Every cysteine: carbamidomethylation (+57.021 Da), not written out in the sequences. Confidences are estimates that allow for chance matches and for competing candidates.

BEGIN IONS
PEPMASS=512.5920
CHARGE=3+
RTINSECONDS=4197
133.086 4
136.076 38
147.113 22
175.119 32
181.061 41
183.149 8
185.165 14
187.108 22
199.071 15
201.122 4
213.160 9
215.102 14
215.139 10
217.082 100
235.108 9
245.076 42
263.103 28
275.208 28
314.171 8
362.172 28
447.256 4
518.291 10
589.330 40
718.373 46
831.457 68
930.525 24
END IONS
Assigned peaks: 147.113 = y1 +K, 275.208 = y2 +K, 447.256 = y4 +GD, 518.291 = y5 +A, 589.330 = y6 +A, 718.373 = y7 +E, 831.457 = y8 +L, 930.525 = y9 +V, 245.076 = b2 +DE, 187.108 = y3-NH3++, 217.082 = a2, 185.165 = internal VL-CO, 213.160 = internal VL, 215.102 = internal DV, 235.108 = internal FD-CO, 263.103 = internal FD, 314.171 = internal DVV, 362.172 = internal FDV
Plausible peptides: {"DEFDVVLEAAGDKK": "very high"}
Modifications: none | Elemental formula: C67H106N16O25 | Calculated mass: 1534.7515 Da | Explained intensity: 77% | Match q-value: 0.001 | Residues the ladder does not order: D1-E2, F3-V5, G11-D12

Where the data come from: Peptides were produced with trypsin as the protease. The experiment used Q Exactive as its mass spectrometer.